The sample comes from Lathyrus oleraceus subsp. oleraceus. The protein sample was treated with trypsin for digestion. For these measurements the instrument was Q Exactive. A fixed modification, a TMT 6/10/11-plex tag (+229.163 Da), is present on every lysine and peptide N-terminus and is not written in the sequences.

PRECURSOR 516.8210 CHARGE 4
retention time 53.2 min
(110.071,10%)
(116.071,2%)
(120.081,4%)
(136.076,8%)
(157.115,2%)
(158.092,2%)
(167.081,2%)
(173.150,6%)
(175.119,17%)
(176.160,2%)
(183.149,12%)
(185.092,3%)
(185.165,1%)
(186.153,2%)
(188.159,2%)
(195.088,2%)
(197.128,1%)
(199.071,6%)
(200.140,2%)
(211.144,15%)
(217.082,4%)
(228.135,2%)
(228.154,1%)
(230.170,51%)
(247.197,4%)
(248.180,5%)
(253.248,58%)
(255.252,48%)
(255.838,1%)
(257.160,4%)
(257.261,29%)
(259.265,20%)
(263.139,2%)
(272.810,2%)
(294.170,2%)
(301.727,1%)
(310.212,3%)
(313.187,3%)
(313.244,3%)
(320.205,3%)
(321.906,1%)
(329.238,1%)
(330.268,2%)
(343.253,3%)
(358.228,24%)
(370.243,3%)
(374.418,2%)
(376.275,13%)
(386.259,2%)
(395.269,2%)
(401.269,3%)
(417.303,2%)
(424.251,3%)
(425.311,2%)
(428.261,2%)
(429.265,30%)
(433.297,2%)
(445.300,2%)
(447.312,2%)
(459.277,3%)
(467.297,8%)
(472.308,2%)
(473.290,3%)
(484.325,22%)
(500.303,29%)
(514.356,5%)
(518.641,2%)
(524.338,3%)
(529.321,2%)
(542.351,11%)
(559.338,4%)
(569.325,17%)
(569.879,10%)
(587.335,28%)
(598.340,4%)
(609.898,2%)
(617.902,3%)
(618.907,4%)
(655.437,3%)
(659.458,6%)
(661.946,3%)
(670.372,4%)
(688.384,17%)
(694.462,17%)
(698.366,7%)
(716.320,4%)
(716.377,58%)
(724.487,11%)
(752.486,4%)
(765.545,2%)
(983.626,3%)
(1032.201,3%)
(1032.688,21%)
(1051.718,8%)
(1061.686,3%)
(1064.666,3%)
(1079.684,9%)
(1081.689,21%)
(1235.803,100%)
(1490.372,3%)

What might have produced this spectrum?
- QAASEIPSKPLPLVR, probability 99%

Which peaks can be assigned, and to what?
1235.803 = y(9), 716.377 = b(5), 230.170 = whole tag, 429.265 = b(2), 500.303 = b(3), 587.335 = b(4), 358.228 = b(1), 484.325 = y(4), 175.119 = y(1), 688.384 = a(5), 694.462 = y(6), 569.325 = b(4)-18, 211.144 = IP internal, 183.149 = IP-28 internal, 542.351 = PSK internal, 569.879 = y(8)^2, 1051.718 = y(7), 467.297 = y(4)-17, 698.366 = b(5)-18, 199.071 = SE-18 internal, 257.160 = y(2)-17, 559.338 = a(4), 752.486 = PSKPL internal, 217.082 = SE internal, 185.092 = PS internal, 655.437 = IPSK internal, 401.269 = a(2), 370.243 = y(3)-17, 524.338 = PSK-18 internal, 310.212 = PLV internal, 158.092 = y(1)-17, 445.300 = SK internal, 472.308 = a(3), 417.303 = SK-28 internal, 167.081 = PS-18 internal